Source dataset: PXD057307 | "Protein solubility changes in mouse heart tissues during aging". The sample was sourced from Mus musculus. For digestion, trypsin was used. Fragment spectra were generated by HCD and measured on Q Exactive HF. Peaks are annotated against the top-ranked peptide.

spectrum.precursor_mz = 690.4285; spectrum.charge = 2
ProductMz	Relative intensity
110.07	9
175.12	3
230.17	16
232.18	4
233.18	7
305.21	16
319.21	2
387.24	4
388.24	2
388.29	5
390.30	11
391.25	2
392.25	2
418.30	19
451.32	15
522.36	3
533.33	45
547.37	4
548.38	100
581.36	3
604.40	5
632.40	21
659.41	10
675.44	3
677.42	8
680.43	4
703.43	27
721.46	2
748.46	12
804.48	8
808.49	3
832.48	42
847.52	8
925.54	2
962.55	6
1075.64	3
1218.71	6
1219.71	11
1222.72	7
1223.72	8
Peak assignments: 451.32 = y1 +K(+304.21), 548.38 = y2 +P, 677.42 = y3 +E, 748.46 = y4 +A, 847.52 = y5 +V, 962.55 = y6 +D, 418.30 = b1 +(+304.21)-L, 533.33 = b2 +D, 632.40 = b3 +V, 703.43 = b4 +A, 832.48 = b5 +E, 659.41 = y3-H2O, 390.30 = a1, 604.40 = a3, 675.44 = a4, 804.48 = a5, 305.21 = cleaved tag
Top candidate: (+304.21)-LDVAEPK(+304.21)
Probability: 99%
Mods: a TMTpro tag on the N-terminus and a TMTpro tag on K7 | Chemical formula: C50[13C]14H108N10[15N]4O18 | Calculated mass: 1378.8317 Da | Matched intensity: 76% | Cleavages seen: 6 of 6 | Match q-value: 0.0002 | Organism: Mus musculus | Precursor neutral mass: 1378.842 Da | Residues the ladder does not order: none